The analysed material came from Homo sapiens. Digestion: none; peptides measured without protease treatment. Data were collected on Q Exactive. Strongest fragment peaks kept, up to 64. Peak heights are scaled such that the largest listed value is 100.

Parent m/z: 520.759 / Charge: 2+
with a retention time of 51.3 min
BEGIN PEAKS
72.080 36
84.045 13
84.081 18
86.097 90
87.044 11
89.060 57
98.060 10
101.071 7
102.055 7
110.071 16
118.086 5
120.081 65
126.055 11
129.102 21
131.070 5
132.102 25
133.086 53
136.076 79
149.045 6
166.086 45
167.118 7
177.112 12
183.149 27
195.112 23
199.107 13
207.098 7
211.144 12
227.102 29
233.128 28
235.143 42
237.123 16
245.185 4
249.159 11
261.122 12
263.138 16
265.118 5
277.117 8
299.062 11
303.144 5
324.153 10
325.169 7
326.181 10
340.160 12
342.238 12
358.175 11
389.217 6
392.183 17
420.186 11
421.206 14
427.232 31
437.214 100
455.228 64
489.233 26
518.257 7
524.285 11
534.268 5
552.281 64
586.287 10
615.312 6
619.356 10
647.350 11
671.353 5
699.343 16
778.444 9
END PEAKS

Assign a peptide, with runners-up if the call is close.
PYPPPPPEF
Confidence: near certain, 99%

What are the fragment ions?
84.045 = immonium E-H2O, 102.055 = immonium E, 120.081 = immonium F, 136.076 = immonium Y, 166.086 = y1+, 167.118 = internal PP-CO, 195.112 = internal PP, 199.107 = internal PE-CO, 227.102 = internal PE, 233.128 = a2+, 261.122 = b2+, 277.117 = y2-H2O+, 324.153 = internal PPE, 358.175 = b3+, 389.217 = internal PPPP, 392.183 = y3+, 421.206 = internal PPPE, 427.232 = a4+, 437.214 = b4-H2O+, 455.228 = b4+, 489.233 = y4+, 518.257 = internal PPPPE, 524.285 = a5+, 534.268 = b5-H2O+, 552.281 = b5+, 586.287 = y5+, 615.312 = internal PPPPPE

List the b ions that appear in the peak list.
b2, b3, b4 and b5.

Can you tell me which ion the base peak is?
You are looking at b4-H2O+ at m/z 437.214, which corresponds to the first 4 residues (PYPP), charge 1+ after loss of water.

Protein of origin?
WW domain-binding protein 2 (WBP2, Q969T9), residues 171 to 179.